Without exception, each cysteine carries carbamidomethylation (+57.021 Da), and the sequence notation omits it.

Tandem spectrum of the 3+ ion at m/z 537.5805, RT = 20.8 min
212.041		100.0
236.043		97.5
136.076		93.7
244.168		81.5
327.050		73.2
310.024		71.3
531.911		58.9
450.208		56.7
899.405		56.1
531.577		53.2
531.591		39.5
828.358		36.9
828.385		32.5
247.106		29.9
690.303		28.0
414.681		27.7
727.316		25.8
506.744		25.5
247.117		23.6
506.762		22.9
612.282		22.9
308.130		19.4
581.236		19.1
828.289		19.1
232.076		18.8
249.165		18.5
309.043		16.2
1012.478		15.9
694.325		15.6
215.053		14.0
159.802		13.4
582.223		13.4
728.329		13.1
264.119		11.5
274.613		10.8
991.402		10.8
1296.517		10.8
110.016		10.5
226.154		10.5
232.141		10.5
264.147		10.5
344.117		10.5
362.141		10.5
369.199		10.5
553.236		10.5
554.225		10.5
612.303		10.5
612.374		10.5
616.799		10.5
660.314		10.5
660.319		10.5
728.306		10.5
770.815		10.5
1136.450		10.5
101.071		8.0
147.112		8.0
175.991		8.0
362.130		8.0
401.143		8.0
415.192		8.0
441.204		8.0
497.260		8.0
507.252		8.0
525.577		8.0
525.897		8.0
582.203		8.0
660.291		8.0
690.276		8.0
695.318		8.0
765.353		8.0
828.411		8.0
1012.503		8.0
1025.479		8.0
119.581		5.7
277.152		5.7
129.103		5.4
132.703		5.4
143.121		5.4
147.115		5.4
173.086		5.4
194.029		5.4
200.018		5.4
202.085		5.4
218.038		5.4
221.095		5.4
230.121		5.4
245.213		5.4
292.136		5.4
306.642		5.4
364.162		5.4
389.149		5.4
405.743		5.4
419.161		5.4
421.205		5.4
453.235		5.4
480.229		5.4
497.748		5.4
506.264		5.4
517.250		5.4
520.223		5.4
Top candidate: QYSGYIATDDQHGR (prob. 99%)
Calculated mass: 1609.7121 Da
Mass error: +4.7 ppm
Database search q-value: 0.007
Fragment assignments: 136.08 Y immonium; 531.91 p-NH3+++; 450.21 y8++; 899.41 y8; 531.58 p-H2O+++; 828.36 y7; 690.30 b12++; 414.68 y7++; 727.32 y6; 506.74 y9++; 612.28 y5; 308.13 internal YSG; 581.24 b5-H2O; 1012.48 y9; 694.33 b6-H2O; 582.22 b5-NH3; 728.33 y6 isotope; 232.14 y2; 369.20 y3; 616.80 y11++; 101.07 a1; 362.13 b3-NH3; 441.20 y8-H2O++; 497.26 y4; 507.25 y9++ isotope; 660.29 y12++; 695.32 b6-NH3; 765.35 b7-H2O; 292.14 b2; 306.64 y5++; 364.16 y6++; 419.16 b4-NH3; 421.21 internal SGYI; 480.23 y4-NH3; 497.75 y9-H2O++

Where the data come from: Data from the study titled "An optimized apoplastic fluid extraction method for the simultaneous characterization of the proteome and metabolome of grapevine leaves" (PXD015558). Sample species: Vitis vinifera. The study optimises a vacuum-infiltration-centrifugation method to extract apoplastic fluid from grapevine leaves for simultaneous proteome and metabolome profiling. Two cultivars, Trincadeira and Regent, were sampled from clonal plants. Proteins were fractionated by 1D gel and digested in-gel. Sample conditions: material: leaf apoplastic fluid; extract: apoplastic proteins, methanol/ammonium acetate precipitated, in-gel trypsin digest. Protein cleavage by trypsin. The instrument was TripleTOF 6600.